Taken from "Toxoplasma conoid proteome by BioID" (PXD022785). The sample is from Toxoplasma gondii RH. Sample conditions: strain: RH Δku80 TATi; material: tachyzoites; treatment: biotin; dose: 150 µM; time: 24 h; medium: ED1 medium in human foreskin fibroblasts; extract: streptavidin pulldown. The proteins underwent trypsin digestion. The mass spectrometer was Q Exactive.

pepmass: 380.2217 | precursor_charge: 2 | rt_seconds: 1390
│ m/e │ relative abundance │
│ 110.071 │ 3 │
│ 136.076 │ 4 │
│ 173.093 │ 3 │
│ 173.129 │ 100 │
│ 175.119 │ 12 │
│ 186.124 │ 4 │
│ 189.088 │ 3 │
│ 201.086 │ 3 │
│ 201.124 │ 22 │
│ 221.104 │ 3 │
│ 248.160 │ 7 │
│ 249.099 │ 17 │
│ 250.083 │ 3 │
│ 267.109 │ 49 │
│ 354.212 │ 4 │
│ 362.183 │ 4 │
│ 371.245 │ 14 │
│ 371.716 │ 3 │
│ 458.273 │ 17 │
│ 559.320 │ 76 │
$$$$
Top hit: SLTSPVR
Match probability: 98%
Modifications: none; Elemental formula: C32H58N10O11; Mass error: +0.3 ppm; Order not fixed by the main ion series: S1-L2, P5-V6
Annotation: 173.129 a2 | 175.119 y1 | 189.088 int TS | 201.124 b2 | 354.212 y3-NH3 | 371.245 y3 | 458.273 y4 | 559.320 y5